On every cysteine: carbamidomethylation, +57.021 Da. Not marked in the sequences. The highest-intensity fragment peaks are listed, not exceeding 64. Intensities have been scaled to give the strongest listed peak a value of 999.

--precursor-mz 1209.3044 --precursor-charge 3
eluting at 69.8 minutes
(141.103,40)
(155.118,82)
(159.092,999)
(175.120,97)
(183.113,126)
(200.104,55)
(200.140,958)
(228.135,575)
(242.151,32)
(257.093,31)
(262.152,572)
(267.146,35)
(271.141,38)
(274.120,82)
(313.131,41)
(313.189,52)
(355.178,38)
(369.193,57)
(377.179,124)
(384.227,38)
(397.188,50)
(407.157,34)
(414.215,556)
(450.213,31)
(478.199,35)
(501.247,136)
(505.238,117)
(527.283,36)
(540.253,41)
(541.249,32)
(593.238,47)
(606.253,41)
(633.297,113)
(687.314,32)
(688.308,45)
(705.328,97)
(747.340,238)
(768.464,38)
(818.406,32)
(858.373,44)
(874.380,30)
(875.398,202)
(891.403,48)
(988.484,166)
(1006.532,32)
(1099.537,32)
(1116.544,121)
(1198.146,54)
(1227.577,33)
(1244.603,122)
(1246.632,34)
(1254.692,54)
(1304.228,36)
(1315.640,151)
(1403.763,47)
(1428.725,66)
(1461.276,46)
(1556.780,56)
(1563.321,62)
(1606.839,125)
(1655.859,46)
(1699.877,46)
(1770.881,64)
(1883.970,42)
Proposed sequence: NLWSGFDAQVIAQALKIDVQLAQQLQNQQDSR
Chance of being right: 99%
Mods: none; Chemical formula: C158H253N47O51; Theoretical neutral mass: 3624.8649 Da; Intensity explained: 88%; Bonds covered: 26 of 31; Precursor neutral mass: 3624.891 Da
Assignments:
175.12	y_1
262.15	y_2
377.18	y_3
505.24	y_4
633.30	y_5
747.34	y_6
875.40	y_7
988.48	y_8
1116.54	y_9
1244.60	y_10
1315.64	y_11
1428.73	y_12
1556.78	y_13
1655.86	y_14
1770.88	y_15
1883.97	y_16
1006.53	y_17^2
1198.15	y_21^2
1254.69	y_22^2
1304.23	y_23^2
1403.76	y_25^2
1461.28	y_26^2
1563.32	y_28^2
1606.84	y_29^2
1699.88	y_30^2
228.14	b_2
414.22	b_3
501.25	b_4
891.40	b_8
858.37	y_7-NH3
1227.58	y_10-NH3
397.19	b_3-NH3
540.25	b_5-H2O
688.31	b_6-NH3
874.38	b_8-NH3
200.14	a_2
200.10	internal AQ
242.15	internal QL
271.14	internal AQA
274.12	internal WS
313.19	internal IAQ
384.23	internal IAQA
407.16	internal SGFD
159.09	W immonium

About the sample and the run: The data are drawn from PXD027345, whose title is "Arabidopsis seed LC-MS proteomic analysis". The biological source of the sample is Arabidopsis thaliana. Conditions of this sample: strain: Columbia-0; material: germinating seeds; genotype: wild type; extract: total protein, chloroform/methanol precipitation, tryptic digest. The digestion used trypsin. Acquisition: HCD on Q Exactive HF.